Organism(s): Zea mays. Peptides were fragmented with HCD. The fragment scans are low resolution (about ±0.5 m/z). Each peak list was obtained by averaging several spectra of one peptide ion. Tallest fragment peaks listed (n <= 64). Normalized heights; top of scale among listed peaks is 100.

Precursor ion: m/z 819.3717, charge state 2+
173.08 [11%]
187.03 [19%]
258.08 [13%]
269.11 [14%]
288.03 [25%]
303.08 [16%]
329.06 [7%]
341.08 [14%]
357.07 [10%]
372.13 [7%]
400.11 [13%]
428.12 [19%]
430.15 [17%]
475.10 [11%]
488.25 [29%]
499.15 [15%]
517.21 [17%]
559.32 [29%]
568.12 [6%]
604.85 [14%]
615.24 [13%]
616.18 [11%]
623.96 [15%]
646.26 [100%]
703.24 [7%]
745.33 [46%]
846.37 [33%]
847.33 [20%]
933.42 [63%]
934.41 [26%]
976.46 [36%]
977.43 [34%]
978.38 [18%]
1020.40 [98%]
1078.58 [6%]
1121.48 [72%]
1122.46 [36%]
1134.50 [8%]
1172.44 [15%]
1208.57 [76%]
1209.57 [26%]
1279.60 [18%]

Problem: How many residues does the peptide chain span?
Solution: 17 residues.

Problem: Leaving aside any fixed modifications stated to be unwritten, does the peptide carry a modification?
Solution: No modification to report.

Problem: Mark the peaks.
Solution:
y2: 303.08
y4: 488.25
y5: 559.32
y6: 646.26
y7: 745.33
y8: 846.37
y9: 933.42
y10: 1020.40
y11: 1121.48
y12: 1208.57
y12(2+): 604.85
y13: 1279.60
b2: 187.03
b5: 430.15
b6: 517.21
y3-17: 400.11
b4-18: 341.08
b6-18: 499.15
y8+i: 847.33
y9+i: 934.41
y11+i: 1122.46
y12+i: 1209.57

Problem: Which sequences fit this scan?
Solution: ADGDASTSSTVSAANQR
Reliability: high, 99%

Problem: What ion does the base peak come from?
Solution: m/z 646.26: y6, the last 6 residues (SAANQR), charge 1+.